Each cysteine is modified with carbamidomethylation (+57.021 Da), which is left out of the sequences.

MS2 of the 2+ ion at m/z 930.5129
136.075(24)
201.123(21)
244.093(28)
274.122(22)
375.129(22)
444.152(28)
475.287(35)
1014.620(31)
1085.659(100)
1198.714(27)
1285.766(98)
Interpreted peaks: y5 at 475.29; y10 at 1014.62; y11 at 1085.66; y13 at 1285.77; b2 at 244.09; b3 at 375.13; y2-NH3 at 201.12; b4-H2O at 444.15
Possible sequences:
#1 QDMSISLAALELLSGLAK	90%
PTMs: none
Chemical formula: C81H142N20O27S
Calculated monoisotopic mass: 1859.0074 Da
Error: +2.1 ppm
Residues the ladder does not order: Q1-D2, S4-I5, S6-L7, A9-L13, S14-K18

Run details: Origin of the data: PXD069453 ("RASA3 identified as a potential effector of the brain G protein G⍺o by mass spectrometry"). organism=Mus musculus. The sample: material: whole brain lysate immunoprecipitate; treatment: anti-Gαo IP, GTPγS; dose: 100 µM nucleotide; extract: gel plug in-gel tryptic digest. The peptides come from proteins digested with trypsin. Spectra were acquired on Q Exactive Plus.